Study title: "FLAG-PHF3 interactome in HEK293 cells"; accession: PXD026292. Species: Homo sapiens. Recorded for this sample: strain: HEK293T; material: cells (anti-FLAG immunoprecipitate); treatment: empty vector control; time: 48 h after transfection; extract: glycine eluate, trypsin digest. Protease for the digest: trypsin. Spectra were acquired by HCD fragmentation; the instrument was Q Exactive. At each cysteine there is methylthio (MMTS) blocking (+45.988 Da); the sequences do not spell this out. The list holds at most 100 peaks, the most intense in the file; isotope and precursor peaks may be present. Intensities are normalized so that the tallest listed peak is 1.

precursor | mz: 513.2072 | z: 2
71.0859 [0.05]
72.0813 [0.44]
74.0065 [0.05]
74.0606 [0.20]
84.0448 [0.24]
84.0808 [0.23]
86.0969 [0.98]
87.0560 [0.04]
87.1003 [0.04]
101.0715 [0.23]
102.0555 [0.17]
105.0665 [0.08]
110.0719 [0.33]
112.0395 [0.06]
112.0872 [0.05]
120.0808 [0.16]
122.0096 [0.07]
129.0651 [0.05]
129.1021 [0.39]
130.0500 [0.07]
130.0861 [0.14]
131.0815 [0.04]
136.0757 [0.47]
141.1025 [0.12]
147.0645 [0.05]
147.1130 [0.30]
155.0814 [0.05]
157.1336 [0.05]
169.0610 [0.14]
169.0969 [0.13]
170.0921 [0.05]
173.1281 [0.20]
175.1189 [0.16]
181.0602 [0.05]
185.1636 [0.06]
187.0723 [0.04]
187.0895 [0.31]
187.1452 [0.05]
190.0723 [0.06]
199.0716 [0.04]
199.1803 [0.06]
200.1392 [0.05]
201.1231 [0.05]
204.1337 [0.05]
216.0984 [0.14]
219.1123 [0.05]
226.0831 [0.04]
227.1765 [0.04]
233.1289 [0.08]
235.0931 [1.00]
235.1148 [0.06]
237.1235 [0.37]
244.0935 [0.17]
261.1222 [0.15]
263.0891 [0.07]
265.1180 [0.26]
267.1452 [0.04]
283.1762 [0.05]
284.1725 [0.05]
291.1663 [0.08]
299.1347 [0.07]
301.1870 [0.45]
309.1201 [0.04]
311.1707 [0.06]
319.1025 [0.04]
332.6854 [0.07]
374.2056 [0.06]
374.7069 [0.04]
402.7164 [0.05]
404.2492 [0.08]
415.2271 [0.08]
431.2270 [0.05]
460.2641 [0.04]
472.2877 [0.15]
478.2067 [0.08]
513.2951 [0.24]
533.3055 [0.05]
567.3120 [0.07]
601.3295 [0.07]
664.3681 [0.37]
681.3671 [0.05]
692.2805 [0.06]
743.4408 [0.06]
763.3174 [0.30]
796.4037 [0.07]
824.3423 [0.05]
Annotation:
147.1130	y1
204.1337	y2
301.1870	y3
415.2271	y4
692.2805	y6
763.3174	y7
263.0891	b2
129.1021	y1-H2O
130.0861	y1-NH3
283.1762	y3-H2O
122.0096	a1
235.0931	a2
84.0448	imm. Q-NH3
84.0808	imm. K-NH3
86.0969	imm. L/I
87.0560	imm. N
101.0715	imm. Q
87.1003	imm. L/I isotope
Putative peptide: CIACQNPGK
Match confidence: confident, 99%
Modified residues: only the fixed ones
Formula: C39H68N12O12S4
Explained intensity: 39%
Bonds covered: 6 of 8
Taxon: Homo sapiens
Observed mass: 1024.400 Da
Order not shown by the fragments: C1-I2, C4-Q5